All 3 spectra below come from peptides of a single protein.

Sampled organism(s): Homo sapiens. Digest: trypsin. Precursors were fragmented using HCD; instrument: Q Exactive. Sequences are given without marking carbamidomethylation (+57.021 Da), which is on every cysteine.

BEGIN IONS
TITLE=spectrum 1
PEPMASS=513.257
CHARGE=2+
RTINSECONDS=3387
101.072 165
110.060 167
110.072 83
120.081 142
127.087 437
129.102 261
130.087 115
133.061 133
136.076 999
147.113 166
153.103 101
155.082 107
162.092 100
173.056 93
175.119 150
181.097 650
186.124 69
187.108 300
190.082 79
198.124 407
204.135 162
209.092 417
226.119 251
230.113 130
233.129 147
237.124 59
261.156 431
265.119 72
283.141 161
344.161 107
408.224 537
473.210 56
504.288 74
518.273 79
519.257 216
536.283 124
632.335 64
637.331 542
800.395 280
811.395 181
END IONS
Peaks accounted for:
imm(Q): 101.07
imm(F): 120.08
a1: 127.09
y1-18: 129.10
y1-17: 130.09
imm(Y): 136.08
y1: 147.11
b1: 155.08
y2-18: 186.12
y2-17: 187.11
a2: 198.12
y2: 204.14
b2-17: 209.09
b2: 226.12
internal TQ: 230.11
internal YT-28: 237.12
y3: 261.16
internal YT: 265.12
y4: 408.22
y5-17: 519.26
y5: 536.28
y6: 637.33
y7: 800.40
Call: (+26.02)-QAYTQFGGK (probable, 90%)

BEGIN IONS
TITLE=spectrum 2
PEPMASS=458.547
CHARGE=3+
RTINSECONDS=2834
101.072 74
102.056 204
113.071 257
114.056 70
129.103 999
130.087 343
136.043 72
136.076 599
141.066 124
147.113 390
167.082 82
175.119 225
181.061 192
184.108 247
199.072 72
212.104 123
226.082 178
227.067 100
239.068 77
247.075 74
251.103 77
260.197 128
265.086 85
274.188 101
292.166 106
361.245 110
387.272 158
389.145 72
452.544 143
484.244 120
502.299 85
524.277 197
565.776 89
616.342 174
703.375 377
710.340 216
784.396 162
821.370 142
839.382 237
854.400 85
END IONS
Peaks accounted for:
a1: 101.07
imm(E): 102.06
y1-18: 129.10
y1-17: 130.09
imm(Y): 136.08
y1: 147.11
b2-18: 226.08
b2-17: 227.07
internal M(+31.99)T-18: 247.08
y2: 260.20
internal M(+31.99)T: 265.09
internal YK: 292.17
y3: 361.25
b3-18: 389.15
precursor-18^3: 452.54
y8^2: 484.24
y4: 524.28
y9^2: 565.78
y6: 710.34
y7-18: 821.37
y7: 839.38
Call: QDYKEGEM(+31.99)TLK (probable, 90%)

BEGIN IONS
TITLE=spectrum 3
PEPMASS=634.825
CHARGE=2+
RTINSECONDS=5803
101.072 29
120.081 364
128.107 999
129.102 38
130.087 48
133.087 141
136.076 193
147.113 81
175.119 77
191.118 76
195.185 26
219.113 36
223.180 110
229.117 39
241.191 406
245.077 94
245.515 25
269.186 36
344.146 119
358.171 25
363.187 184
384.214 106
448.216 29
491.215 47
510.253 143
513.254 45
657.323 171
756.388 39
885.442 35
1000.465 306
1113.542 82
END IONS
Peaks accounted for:
imm(F): 120.08
a1: 128.11
y1-18: 129.10
y1-17: 130.09
y1: 147.11
internal LD: 229.12
a2: 241.19
internal DE: 245.08
b2: 269.19
internal DEV: 344.15
y3: 363.19
b3: 384.21
internal DEVF: 491.22
y4: 510.25
b4: 513.25
y5: 657.32
y6: 756.39
y7: 885.44
y8: 1000.47
y9: 1113.54
Call: (+42.01)-LLDEVFFSEK (probable, 90%)

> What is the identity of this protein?
Proteasome subunit alpha type-4 (PSMA4, P25789).

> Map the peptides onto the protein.
LLDEVFFSEK (55-64), QAYTQFGGK (119-127), QDYKEGEMTLK (177-187).

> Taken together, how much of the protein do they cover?
The sequence coverage is 30 of 261 residues, equal to 11%.